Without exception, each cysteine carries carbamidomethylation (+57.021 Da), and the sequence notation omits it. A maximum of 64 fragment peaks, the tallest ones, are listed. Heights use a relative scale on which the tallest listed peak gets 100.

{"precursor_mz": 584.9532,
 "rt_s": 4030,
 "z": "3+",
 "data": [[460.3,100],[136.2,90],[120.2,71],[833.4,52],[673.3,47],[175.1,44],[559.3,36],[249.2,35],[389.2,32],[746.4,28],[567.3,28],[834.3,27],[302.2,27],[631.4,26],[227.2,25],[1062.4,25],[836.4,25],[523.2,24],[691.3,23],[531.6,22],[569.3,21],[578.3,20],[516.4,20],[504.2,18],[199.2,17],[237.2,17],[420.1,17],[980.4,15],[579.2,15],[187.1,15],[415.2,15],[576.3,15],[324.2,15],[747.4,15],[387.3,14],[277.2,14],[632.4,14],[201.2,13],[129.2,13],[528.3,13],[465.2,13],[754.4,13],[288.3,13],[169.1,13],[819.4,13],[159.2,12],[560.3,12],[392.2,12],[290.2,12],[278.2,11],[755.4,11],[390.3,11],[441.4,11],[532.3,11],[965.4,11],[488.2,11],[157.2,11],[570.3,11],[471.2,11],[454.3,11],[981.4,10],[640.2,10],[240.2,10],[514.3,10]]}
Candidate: LYDADLPEYNVAVDR 0.99
Formula: C78H117N19O27 | Explained intensity: 40% | Neutral mass: 1751.838 Da | Stretches of unproven order: L1-Y2, A4-D5
Matched peaks: 136.2 = Imm-Y | 175.1 = y1 | 249.2 = a2 | 277.2 = b2 | 290.2 = y2 | 389.2 = y3 | 390.3 = y3+i | 392.2 = b3 | 460.3 = y4 | 559.3 = y5 | 578.3 = b5 | 673.3 = y6 | 691.3 = b6 | 819.4 = y7-NH3 | 836.4 = y7 | 965.4 = y8 | 1062.4 = y9 or b9-H2O

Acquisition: Organism(s): Salmonella phage SPN3US. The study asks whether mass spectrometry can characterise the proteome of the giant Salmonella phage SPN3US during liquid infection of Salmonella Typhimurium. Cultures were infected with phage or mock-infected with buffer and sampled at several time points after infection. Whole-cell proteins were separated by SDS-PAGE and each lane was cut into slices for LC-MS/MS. Conditions of this sample: material: cells; medium: M9CA medium with glucose. Proteins were proteolysed with trypsin. Instrument used: Orbitrap Fusion Lumos. Low-resolution MS/MS; allow 0.5 m/z on fragment masses.